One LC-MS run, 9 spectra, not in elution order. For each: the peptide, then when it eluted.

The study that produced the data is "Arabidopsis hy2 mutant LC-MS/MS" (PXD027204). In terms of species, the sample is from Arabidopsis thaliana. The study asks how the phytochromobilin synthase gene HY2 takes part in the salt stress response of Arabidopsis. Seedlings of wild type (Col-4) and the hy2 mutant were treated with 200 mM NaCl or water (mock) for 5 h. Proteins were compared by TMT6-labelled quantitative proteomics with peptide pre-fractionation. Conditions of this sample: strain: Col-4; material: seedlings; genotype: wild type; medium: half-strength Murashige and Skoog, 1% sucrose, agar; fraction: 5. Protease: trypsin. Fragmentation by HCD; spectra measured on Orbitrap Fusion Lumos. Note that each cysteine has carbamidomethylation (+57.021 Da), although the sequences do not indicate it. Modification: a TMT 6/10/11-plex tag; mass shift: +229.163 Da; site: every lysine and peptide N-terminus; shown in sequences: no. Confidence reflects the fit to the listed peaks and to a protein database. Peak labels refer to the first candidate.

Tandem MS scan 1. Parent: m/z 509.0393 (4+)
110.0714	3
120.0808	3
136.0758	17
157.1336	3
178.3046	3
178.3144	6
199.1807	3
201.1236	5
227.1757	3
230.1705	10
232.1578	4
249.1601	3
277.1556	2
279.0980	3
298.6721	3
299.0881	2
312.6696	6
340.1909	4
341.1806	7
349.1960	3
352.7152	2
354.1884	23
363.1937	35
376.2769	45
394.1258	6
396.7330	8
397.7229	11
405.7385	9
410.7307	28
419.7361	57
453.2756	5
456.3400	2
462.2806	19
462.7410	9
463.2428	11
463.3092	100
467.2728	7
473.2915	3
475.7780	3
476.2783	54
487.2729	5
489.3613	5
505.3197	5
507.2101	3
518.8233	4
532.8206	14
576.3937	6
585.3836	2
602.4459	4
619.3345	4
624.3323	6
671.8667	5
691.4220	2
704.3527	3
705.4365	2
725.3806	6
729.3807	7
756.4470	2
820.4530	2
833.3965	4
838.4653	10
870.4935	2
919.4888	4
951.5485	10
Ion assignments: 110.07 (immonium H) | 136.08 (immonium Y) | 199.18 (internal LI-CO) | 201.12 (internal LS) | 227.18 (internal LI) | 230.17 (cleaved tag) | 232.16 (y2(2+)) | 249.16 (internal IY-CO) | 277.16 (internal IY) | 279.10 (internal YD) | 312.67 (b3(2+)) | 354.19 (b4-H2O(2+)) | 363.19 (b4(2+)) | 376.28 (y1) | 394.13 (internal YDD) | 410.73 (b5-H2O(2+)) | 419.74 (b5(2+)) | 463.31 (y2) | 467.27 (b6-H2O(2+)) | 476.28 (b6(2+)) | 487.27 (b2) | 507.21 (internal IYDD) | 532.82 (b7(2+)) | 576.39 (y3) | 624.33 (b3) | 671.87 (b9(2+)) | 691.42 (y4) | 725.38 (b4) | 729.38 (b10(2+)) | 820.45 (b5-H2O) | 838.47 (b5) | 951.55 (b6)
Putative peptide: EQHTLIIYDDLSK (99%)
RT (min): 73.8

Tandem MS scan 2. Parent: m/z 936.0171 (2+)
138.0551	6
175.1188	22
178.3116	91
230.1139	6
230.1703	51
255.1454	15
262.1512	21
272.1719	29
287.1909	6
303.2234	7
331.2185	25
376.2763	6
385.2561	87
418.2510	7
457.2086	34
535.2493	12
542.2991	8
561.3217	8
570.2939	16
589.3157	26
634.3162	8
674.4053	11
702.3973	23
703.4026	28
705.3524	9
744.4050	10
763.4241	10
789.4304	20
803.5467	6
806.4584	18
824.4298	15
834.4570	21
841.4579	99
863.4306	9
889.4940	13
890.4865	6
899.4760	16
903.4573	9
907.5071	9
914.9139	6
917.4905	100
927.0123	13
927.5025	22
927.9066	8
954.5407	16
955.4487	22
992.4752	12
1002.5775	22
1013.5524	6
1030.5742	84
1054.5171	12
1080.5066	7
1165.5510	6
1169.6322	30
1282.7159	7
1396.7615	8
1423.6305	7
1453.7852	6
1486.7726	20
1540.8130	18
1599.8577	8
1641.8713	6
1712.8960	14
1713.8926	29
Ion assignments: 175.12 (y1) | 230.17 (cleaved tag) | 255.15 (y2-NH3) | 272.17 (y2) | 303.22 (a1) | 331.22 (b1) | 385.26 (y3) | 418.25 (b2) | 457.21 (internal PPFD) | 561.32 (a4) | 570.29 (internal PPFDI) | 589.32 (b4) | 674.41 (a5) | 702.40 (b5) | 744.41 (y6) | 789.43 (b6) | 824.43 (y7-NH3) | 841.46 (y7) | 889.49 (a7) | 899.48 (b7-H2O) | 917.49 (b7) | 927.01 (prec-H2O(2+)) | 927.50 (prec-NH3(2+)) | 954.54 (y8) | 1002.58 (a8) | 1013.55 (b8-NH3) | 1030.57 (b8) | 1169.63 (y10) | 1282.72 (y11) | 1396.76 (y12) | 1453.79 (y13) | 1486.77 (b12) | 1540.81 (y14) | 1599.86 (b13)
Putative peptide: TSGNLSQIPPFDIPR (99%)
RT (min): 85.5

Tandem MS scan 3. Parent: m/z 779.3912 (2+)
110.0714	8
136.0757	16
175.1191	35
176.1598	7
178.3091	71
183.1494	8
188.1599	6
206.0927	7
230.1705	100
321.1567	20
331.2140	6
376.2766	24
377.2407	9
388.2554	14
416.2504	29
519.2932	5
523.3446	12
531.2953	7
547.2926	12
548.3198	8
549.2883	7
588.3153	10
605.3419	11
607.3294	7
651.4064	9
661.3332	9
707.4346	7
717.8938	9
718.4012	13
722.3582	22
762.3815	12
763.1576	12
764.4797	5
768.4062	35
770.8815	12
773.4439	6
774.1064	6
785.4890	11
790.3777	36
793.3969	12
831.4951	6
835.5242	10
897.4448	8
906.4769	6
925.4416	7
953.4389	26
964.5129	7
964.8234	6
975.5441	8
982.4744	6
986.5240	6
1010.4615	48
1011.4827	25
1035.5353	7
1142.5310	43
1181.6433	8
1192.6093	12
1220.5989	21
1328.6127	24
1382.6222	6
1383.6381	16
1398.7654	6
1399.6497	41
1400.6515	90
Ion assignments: 136.08 (immonium Y) | 175.12 (y1) | 230.17 (cleaved tag) | 321.16 (y2-NH3) | 388.26 (a1) | 416.25 (b1) | 519.29 (a2) | 531.30 (y4-NH3) | 547.29 (b2) | 548.32 (y4) | 588.32 (y5-NH3) | 605.34 (y5) | 661.33 (b3) | 762.38 (a4) | 768.41 (y6) | 770.88 (prec-NH3(2+)) | 790.38 (b4) | 897.44 (y7) | 925.44 (a5) | 953.44 (b5) | 1010.46 (b6) | 1011.48 (y8) | 1142.53 (y9) | 1192.61 (a8) | 1220.60 (b8)
Putative peptide: WMNEYGPIYR (99%)
Probably co-isolated: FTEDAIQFK (2+), giving 376.28 (y1) | 523.34 (y2) | 607.33 (b3) | 651.41 (y3) | 722.36 (b4) | 793.40 (b5) | 835.52 (y5) | 906.48 (b6)
RT (min): 81.3

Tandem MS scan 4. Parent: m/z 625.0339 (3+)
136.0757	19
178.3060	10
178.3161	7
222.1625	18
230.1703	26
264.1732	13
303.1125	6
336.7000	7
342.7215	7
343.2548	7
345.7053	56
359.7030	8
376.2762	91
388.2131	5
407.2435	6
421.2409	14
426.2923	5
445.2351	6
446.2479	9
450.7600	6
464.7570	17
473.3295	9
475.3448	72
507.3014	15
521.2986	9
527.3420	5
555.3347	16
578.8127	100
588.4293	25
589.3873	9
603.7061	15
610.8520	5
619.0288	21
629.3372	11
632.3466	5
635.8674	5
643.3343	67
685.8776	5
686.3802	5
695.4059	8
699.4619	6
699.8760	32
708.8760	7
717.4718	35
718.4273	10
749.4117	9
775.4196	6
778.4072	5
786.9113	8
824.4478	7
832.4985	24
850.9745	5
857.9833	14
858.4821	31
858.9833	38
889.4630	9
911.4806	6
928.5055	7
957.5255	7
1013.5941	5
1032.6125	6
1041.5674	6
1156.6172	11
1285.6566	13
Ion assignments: 230.17 (cleaved tag) | 376.28 (y1) | 421.24 (b6(2+)) | 464.76 (b7(2+)) | 475.34 (y2) | 521.30 (b8(2+)) | 578.81 (b9(2+)) | 588.43 (y3) | 619.03 (prec-H2O(3+)) | 643.33 (b10(2+)) | 695.41 (b5-NH3) | 699.46 (y4-H2O) | 699.88 (b11(2+)) | 717.47 (y4) | 749.41 (b12(2+)) | 824.45 (b6-NH3) | 832.50 (y5) | 911.48 (b7-NH3) | 928.51 (b7) | 1032.61 (y7) | 1156.62 (b9) | 1285.66 (b10)
Putative peptide: ARPSAESLDELVK (99%)
RT (min): 64.6

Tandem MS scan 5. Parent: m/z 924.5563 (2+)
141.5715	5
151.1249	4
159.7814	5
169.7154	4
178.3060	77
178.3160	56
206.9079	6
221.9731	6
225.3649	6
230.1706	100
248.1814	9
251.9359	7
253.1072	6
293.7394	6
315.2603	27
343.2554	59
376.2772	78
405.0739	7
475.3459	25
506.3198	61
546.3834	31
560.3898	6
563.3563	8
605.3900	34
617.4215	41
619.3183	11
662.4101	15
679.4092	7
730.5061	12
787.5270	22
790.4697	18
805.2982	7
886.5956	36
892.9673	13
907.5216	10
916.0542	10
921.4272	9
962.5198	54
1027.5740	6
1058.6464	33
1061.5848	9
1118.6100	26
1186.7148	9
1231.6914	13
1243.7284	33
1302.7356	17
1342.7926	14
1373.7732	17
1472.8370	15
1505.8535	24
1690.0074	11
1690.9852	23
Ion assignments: 230.17 (cleaved tag) | 315.26 (a1) | 343.26 (b1) | 376.28 (y1) | 475.35 (y2) | 506.32 (b2) | 546.38 (y3) | 605.39 (b3) | 617.42 (y4) | 662.41 (b4) | 730.51 (y5) | 787.53 (y6) | 790.47 (b5) | 886.60 (y7) | 962.52 (b7) | 1058.65 (y9) | 1061.58 (b8) | 1118.61 (b9) | 1186.71 (y10) | 1231.69 (b10) | 1243.73 (y11) | 1302.74 (b11) | 1342.79 (y12) | 1373.77 (b12) | 1472.84 (b13) | 1505.85 (y13)
Putative peptide: IYVGQGDVGIAAVK (99%)
RT (min): 80.2

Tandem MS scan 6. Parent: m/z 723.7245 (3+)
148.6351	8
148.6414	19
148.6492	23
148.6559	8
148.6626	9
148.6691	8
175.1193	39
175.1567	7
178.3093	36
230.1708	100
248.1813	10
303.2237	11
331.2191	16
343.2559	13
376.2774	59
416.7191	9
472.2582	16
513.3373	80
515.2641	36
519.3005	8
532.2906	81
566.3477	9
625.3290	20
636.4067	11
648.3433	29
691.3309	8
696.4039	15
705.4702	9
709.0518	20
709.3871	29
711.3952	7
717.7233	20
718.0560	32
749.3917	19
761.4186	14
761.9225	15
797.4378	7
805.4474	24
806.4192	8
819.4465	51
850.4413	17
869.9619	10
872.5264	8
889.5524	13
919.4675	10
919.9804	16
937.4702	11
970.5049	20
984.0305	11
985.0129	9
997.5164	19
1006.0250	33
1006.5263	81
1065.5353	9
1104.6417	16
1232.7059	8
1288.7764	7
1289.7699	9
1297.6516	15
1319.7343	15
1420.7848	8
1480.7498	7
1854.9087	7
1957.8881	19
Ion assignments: 175.12 (y1) | 230.17 (cleaved tag) | 303.22 (a1) | 331.22 (b1) | 515.26 (y4-NH3) | 519.30 (b3) | 532.29 (y4) | 648.34 (b4) | 717.72 (prec-H2O(3+)) | 718.06 (prec-NH3(3+)) | 749.39 (b5) | 761.42 (y11(2+)) | 761.92 (y11(2+) M+1) | 819.45 (b11(2+)) | 850.44 (b6) | 872.53 (y5-NH3) | 889.55 (y5) | 919.47 (b7-H2O) | 919.98 (y14(2+)) | 937.47 (b7) | 1065.54 (b8) | 1104.64 (y7) | 1232.71 (y8) | 1319.73 (y9) | 1420.78 (y10)
Putative peptide: TTSETTSQSQKPPYR (99%)
RT (min): 23.1

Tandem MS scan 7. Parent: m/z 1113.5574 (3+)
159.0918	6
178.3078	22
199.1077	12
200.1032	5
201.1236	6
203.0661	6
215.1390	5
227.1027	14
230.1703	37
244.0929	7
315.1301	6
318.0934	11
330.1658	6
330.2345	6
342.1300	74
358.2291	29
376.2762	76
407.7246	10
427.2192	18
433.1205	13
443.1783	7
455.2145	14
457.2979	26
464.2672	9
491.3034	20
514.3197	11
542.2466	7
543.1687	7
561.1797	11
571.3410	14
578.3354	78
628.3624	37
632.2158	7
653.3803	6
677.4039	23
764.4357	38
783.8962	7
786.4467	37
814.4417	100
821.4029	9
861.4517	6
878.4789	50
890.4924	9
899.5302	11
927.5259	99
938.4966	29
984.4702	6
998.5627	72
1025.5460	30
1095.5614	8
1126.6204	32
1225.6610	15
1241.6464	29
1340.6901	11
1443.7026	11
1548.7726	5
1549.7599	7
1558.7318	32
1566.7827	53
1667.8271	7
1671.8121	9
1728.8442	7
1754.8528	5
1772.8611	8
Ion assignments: 159.09 (immonium W) | 199.11 (internal TP) | 200.10 (internal AQ) | 201.12 (internal IS) | 203.07 (internal DS) | 215.14 (internal LT) | 227.10 (internal PE) | 230.17 (cleaved tag) | 244.09 (internal QD) | 315.13 (internal AQD) | 318.09 (internal DSD) | 330.17 (internal DLT) | 330.23 (a1) | 342.13 (internal PED) | 358.23 (b1) | 376.28 (y1) | 427.22 (internal DLTP) | 433.12 (internal DSDD) | 443.18 (internal TPED) | 455.21 (internal PEDI) | 457.30 (b2) | 491.30 (y2) | 514.32 (b3) | 542.25 (internal PEDIS) | 571.34 (b4) | 578.34 (y3) | 628.36 (b5) | 677.40 (y4) | 764.44 (y5) | 783.90 (y12(2+)) | 786.45 (a6) | 814.44 (b6) | 861.45 (y6-NH3) | 878.48 (y6) | 899.53 (a7) | 927.53 (b7) | 998.56 (b8) | 1025.55 (y7) | 1095.56 (y8-NH3) | 1126.62 (b9) | 1225.66 (y9) | 1241.65 (b10) | 1340.69 (y10) | 1443.70 (b12) | 1548.77 (y12-H2O) | 1549.76 (y12-NH3) | 1558.73 (b13) | 1566.78 (y12) | 1667.83 (y13) | 1671.81 (b14) | 1754.85 (b15-H2O) | 1772.86 (b15)
Putative peptide: QVGGGWLAQDSDDLTPEDISFNSVSDK (99%)
RT (min): 97.1

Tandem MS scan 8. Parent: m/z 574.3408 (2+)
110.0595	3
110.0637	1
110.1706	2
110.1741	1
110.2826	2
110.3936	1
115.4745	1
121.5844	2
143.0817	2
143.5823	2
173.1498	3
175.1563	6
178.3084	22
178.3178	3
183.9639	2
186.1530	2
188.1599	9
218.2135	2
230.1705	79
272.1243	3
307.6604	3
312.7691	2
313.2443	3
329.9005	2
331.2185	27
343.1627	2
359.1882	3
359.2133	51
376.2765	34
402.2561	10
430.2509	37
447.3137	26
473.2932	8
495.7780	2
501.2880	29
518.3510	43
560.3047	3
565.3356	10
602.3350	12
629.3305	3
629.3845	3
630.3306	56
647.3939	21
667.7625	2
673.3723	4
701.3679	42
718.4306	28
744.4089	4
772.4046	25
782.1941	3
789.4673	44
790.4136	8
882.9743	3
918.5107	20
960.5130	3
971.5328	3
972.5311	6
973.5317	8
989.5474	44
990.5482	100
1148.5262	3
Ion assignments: 143.08 (internal AA) | 230.17 (cleaved tag) | 272.12 (internal AAE) | 331.22 (a1) | 343.16 (internal AAEA) | 359.21 (b1) | 376.28 (y1) | 402.26 (a2) | 430.25 (b2) | 447.31 (y2) | 473.29 (a3) | 501.29 (b3) | 518.35 (y3) | 565.34 (prec-H2O(2+)) | 602.34 (a4) | 629.38 (y4-H2O) | 630.33 (b4) | 647.39 (y4) | 673.37 (a5) | 701.37 (b5) | 718.43 (y5) | 744.41 (a6) | 772.40 (b6) | 789.47 (y6)
Putative peptide: EAAEAAK (99%)
RT (min): 16.4

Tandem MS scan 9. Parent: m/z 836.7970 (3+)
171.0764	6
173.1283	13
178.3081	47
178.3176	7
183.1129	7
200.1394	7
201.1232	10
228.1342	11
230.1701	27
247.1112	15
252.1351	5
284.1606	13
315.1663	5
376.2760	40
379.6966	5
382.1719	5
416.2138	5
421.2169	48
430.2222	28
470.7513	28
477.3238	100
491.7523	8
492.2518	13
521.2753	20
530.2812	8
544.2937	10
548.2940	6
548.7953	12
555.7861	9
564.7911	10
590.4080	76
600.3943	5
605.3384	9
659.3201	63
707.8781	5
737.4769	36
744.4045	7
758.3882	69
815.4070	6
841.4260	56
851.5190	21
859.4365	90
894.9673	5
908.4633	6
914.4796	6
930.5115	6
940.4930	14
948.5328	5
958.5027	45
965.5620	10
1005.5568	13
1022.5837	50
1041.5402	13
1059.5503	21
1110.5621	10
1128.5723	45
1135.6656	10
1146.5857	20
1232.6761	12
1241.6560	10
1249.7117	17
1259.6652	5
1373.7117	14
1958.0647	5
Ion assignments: 173.13 (internal VT-CO) | 183.11 (internal VT-H2O) | 200.14 (internal IN-CO) | 201.12 (internal VT) | 228.13 (internal IN) | 230.17 (cleaved tag) | 315.17 (internal SIN) | 376.28 (y1) | 416.21 (internal TSIN) | 477.32 (y2) | 544.29 (b3) | 590.41 (y3) | 659.32 (b4) | 737.48 (y4) | 758.39 (b5) | 841.43 (b6-H2O) | 851.52 (y5) | 859.44 (b6) | 930.51 (a7) | 940.49 (b7-H2O) | 948.53 (y6-NH3) | 958.50 (b7) | 965.56 (y6) | 1005.56 (y7-NH3) | 1022.58 (y7) | 1041.54 (b8-H2O) | 1059.55 (b8) | 1128.57 (b9-H2O) | 1135.67 (y8) | 1146.59 (b9) | 1232.68 (y9-NH3) | 1241.66 (b10-H2O) | 1249.71 (y9) | 1259.67 (b10) | 1373.71 (b11)
Putative peptide: ANEDVTVTSINLGNNFITK (99%)
RT (min): 91.4